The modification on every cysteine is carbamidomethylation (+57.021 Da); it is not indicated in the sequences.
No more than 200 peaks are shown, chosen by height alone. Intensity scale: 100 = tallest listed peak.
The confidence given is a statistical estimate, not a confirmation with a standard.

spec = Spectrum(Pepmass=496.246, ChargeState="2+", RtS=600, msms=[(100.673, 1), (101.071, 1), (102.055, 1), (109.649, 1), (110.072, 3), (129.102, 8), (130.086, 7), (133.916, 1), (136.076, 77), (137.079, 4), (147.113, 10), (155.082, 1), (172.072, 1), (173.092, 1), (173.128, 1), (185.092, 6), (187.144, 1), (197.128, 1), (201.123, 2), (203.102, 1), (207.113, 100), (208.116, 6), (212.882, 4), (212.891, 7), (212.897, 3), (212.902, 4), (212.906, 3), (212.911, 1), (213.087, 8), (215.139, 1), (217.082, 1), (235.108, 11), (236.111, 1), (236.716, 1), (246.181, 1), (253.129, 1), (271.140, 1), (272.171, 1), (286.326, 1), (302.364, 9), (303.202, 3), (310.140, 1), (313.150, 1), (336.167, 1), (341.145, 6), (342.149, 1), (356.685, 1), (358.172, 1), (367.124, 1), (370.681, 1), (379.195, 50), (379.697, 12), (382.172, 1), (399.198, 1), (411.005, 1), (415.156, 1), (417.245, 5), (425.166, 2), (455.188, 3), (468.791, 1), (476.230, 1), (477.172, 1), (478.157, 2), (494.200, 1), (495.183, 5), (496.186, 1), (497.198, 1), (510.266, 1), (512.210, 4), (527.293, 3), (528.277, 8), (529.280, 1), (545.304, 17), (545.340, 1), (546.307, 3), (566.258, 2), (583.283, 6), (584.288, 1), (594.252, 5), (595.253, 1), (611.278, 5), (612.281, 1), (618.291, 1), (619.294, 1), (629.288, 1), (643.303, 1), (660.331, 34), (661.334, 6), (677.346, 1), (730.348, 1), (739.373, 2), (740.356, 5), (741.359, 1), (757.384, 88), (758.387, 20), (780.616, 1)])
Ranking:
  AYPDQNGVK | 0.99
Monoisotopic mass: 990.4771 Da | Share of listed intensity explained: 86% | Source protein: Enhanced entry protein EnhA (C3928_04245, A0A0C9NYS4) | Residues: 186-194 | Organism: Legionella pneumophila | Observed mass: 990.477 Da
Fragment ions: 101.071 immonium Q, 129.102 y1-H2O, 130.086 y1-NH3, 136.076 immonium Y, 137.079 immonium Y M+1, 147.113 y1, 172.072 internal-NG, 185.092 internal-PD-CO, 207.113 a2, 208.116 a2 M+1, 213.087 internal-PD, 235.108 b2, 236.111 b2 M+1, 246.181 y2, 271.140 internal-NGV, 303.202 y3, 341.145 internal-PDQ, 342.149 internal-PDQ M+1, 370.681 y7-NH3(2+), 379.195 y7(2+), 379.697 y7(2+) M+1, 399.198 internal-QNGV, 415.156 internal-DQNG, 417.245 y4, 455.188 internal-PDQN, 512.210 internal-PDQNG, 528.277 y5-NH3, 529.280 y5-NH3 M+1, 545.304 y5, 546.307 y5 M+1, 611.278 internal-PDQNGV, 612.281 internal-PDQNGV M+1, 643.303 y6-NH3, 660.331 y6, 661.334 y6 M+1, 739.373 y7-H2O, 740.356 y7-NH3, 741.359 y7-NH3 M+1, 757.384 y7, 758.387 y7 M+1

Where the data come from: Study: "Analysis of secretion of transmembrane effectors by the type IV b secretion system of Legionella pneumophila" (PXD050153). Sample organism: Legionella pneumophila. Protease used: trypsin. Instrument: Q Exactive (fragmentation by HCD).